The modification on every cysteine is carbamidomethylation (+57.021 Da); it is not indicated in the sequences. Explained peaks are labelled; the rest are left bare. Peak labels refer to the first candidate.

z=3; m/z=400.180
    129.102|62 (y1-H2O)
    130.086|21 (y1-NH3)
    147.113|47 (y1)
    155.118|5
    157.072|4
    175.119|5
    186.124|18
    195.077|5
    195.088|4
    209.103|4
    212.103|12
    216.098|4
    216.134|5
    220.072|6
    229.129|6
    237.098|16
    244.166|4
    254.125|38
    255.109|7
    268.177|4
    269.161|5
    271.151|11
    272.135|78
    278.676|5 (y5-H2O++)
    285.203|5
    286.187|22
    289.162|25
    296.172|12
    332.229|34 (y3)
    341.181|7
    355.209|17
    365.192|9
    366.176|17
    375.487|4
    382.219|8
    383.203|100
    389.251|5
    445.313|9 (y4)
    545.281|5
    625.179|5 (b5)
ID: ISQENEIGKK with an iron(III) ion in place of three protons (+52.911 Da); the site is not settled (0.40)
Neutral mass: 1197.518 Da

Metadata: Sample source (organism): Homo sapiens. Experimental condition: material: purified recombinant MRN complex with ATM and DNA; strain: Expi293F (expression host); treatment: BS3 crosslinking with 80 bp dsDNA, ATP and ATM; extract: in-gel trypsin digest. Protein digestion was performed with trypsin. Acquisition instrument: Orbitrap Exploris 480. Multiply charged fragments may be listed at their singly charged m/z, since the data were charge-deconvoluted.